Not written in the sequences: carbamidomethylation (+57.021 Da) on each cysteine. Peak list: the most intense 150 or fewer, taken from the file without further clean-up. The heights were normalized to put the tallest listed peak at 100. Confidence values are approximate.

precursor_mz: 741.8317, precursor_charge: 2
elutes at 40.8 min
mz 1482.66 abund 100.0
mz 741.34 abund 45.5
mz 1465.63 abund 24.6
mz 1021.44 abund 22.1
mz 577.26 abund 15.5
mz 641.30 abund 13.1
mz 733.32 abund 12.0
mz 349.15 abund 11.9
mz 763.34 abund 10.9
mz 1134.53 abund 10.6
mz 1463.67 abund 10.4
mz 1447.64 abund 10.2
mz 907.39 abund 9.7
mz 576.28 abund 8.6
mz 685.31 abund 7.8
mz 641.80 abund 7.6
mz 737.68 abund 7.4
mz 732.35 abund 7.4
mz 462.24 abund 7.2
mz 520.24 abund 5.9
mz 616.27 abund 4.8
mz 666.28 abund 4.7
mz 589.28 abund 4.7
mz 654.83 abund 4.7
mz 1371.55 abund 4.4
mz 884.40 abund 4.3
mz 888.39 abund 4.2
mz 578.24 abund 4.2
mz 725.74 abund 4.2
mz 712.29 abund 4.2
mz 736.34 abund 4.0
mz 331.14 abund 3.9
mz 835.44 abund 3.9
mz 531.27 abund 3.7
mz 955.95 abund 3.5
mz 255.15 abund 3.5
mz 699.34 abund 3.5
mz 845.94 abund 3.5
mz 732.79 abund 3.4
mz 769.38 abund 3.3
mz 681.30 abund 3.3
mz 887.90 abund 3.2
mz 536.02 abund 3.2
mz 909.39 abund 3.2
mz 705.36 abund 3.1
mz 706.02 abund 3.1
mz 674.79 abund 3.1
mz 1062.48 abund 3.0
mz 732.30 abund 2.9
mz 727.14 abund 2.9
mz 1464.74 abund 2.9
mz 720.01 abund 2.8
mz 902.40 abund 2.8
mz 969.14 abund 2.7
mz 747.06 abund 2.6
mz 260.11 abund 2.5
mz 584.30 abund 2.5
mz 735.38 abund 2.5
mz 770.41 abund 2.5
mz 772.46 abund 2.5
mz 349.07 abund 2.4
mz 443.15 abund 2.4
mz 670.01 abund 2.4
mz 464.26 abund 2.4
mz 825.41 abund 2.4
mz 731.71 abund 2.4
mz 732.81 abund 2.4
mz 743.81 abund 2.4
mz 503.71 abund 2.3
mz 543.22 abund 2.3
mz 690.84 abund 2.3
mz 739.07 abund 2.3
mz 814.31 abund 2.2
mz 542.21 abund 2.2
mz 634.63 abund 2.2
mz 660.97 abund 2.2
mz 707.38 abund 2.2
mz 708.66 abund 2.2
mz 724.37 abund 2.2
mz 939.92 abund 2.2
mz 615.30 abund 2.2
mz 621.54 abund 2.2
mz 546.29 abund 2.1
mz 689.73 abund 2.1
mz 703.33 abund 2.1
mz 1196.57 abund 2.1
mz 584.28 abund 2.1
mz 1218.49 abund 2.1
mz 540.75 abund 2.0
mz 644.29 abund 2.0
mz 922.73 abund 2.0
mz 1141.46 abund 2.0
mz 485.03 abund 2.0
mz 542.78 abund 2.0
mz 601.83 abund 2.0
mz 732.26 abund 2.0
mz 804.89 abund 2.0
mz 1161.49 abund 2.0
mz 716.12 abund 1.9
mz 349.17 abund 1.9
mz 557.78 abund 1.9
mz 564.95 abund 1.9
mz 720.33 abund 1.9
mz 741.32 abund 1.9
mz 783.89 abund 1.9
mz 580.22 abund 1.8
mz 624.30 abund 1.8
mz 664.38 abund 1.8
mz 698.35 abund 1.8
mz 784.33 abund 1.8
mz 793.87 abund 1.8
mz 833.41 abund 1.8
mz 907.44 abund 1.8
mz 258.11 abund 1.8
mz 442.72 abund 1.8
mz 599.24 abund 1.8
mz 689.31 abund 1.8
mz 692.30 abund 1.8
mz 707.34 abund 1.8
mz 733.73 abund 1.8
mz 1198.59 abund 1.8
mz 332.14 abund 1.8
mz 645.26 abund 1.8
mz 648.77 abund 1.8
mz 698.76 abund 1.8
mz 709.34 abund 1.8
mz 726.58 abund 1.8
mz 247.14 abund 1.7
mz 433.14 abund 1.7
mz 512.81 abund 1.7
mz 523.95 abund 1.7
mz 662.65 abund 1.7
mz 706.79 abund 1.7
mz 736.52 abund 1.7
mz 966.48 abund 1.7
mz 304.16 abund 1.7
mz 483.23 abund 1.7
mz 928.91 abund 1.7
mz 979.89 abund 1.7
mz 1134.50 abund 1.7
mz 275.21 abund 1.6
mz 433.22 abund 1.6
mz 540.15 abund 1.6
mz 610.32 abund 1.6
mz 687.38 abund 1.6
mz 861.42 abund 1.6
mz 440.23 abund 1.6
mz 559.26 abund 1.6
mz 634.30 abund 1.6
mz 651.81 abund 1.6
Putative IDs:
1. NSFLNGSWGSEER	almost certain
Elemental formula: C63H91N19O23 | Monoisotopic mass: 1481.6535 Da | Mass error: -3.1 ppm | Observed mass: 1481.649 Da | Residues whose order the peaks leave open: N1-S2, G6-S7, S10-E11, E12-R13
Assigned peaks:
y2	304.16
b3-H2O	331.14
b3-H2O isotope	332.14
b3	349.15
b4	462.24
y4	520.24
b5-NH3	559.26
b5	576.28
y5	577.26
b6-H2O	615.30
b6-NH3	616.27
y11 2+	641.30
y11 2+ isotope	641.80
b7	720.33
prec-NH3 2+	733.32
y6	763.34
b8-H2O	888.39
y8	907.39
y9	1021.44
y10	1134.53
b11-H2O	1161.49
prec	1482.66

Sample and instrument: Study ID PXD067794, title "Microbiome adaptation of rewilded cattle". Sample from Bos taurus. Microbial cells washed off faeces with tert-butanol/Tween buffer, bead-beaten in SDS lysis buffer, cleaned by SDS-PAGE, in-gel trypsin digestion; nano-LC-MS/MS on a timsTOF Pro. Sample details: material: feces; setting: rewilded free-ranging herd, forest and coastal foraging; extract: microbial cell protein, in-gel tryptic digest. Proteins were proteolysed with trypsin. The peptides were measured on timsTOF Pro.